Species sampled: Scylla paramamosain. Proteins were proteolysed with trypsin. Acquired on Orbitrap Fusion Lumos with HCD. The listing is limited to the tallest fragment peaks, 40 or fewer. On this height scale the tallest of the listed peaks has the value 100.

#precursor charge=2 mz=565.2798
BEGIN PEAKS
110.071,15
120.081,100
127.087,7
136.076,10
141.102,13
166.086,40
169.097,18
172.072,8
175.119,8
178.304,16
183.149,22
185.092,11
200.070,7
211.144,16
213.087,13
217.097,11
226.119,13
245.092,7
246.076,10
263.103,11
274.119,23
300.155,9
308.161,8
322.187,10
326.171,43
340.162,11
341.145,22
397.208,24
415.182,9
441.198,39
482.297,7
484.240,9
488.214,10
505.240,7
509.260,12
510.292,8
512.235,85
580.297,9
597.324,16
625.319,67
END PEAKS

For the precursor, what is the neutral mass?
1128.545 Da, the result of (m/z minus 1.00728) times 2.

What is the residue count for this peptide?
Peptide length = 11 residues.

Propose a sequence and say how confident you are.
{"DPLDALPAGNF": "very strong, 99%"}

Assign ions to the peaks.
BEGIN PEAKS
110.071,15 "unknown"
120.081,100 "imm F"
127.087,7 "unknown"
136.076,10 "unknown"
141.102,13 "int(PA-28)"
166.086,40 "y1"
169.097,18 "int(PA)"
172.072,8 "int(GN)"
175.119,8 "unknown"
178.304,16 "unknown"
183.149,22 "int(PL-28)"
185.092,11 "a2"
200.070,7 "unknown"
211.144,16 "int(PL)"
213.087,13 "b2"
217.097,11 "unknown"
226.119,13 "int(PAG)"
245.092,7 "unknown"
246.076,10 "unknown"
263.103,11 "y2-17"
274.119,23 "unknown"
300.155,9 "int(LDA)"
308.161,8 "b3-18"
322.187,10 "unknown"
326.171,43 "b3"
340.162,11 "int(PAGN)"
341.145,22 "unknown"
397.208,24 "int(PLDA)"
415.182,9 "unknown"
441.198,39 "b4"
482.297,7 "unknown"
484.240,9 "a5"
488.214,10 "y5-17"
505.240,7 "y5"
509.260,12 "unknown"
510.292,8 "int(PLDAL)"
512.235,85 "b5"
580.297,9 "unknown"
597.324,16 "a6"
625.319,67 "b6"
END PEAKS